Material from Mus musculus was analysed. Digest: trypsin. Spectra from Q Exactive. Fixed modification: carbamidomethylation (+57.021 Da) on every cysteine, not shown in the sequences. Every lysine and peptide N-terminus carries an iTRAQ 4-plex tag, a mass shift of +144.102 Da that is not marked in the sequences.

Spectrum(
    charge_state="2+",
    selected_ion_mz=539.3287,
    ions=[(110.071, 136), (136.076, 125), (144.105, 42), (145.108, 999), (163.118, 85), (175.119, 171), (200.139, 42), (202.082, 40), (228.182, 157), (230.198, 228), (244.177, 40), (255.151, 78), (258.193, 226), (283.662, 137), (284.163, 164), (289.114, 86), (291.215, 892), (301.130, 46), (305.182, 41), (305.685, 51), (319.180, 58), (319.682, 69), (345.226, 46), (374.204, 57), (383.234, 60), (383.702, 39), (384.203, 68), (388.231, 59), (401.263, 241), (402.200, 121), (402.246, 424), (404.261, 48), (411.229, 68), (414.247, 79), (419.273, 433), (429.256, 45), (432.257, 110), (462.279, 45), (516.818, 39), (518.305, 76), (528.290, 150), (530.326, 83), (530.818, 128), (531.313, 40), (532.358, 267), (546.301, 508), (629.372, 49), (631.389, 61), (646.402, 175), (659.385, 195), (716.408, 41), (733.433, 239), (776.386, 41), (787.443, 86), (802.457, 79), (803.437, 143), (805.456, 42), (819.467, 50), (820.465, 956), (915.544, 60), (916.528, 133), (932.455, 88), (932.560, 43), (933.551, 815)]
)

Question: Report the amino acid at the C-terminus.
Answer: Lysine, written K.

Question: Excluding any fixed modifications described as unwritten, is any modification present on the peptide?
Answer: No.

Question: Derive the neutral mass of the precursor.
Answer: Neutral mass: 1076.643 Da; formula: (m/z − 1.00728) × 2.

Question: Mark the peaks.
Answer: intact tag at 145.108; SN internal at 202.082; a1 at 230.198; b1 at 258.193; SSN internal at 289.114; y1 at 291.215; b2 at 345.226; y2-H2O at 401.263; SSNI internal at 402.200; y2-NH3 at 402.246; a3 at 404.261; b3-H2O at 414.247; y2 at 419.273; b3 at 432.257; a4 at 518.305; b4-H2O at 528.290; p-H2O 2+ at 530.326; p-NH3 2+ at 530.818; y3 at 532.358; b4 at 546.301; y4-NH3 at 629.372; a5 at 631.389; y4 at 646.402; b5 at 659.385; y5-NH3 at 716.408; y5 at 733.433; b6 at 787.443; y6-H2O at 802.457; y6-NH3 at 803.437; y6 at 820.465

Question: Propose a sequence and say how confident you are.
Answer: ISSNIQK - 0.99

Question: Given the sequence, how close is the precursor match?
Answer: The deviation from the calculated m/z of 539.3289 is -0.5 ppm.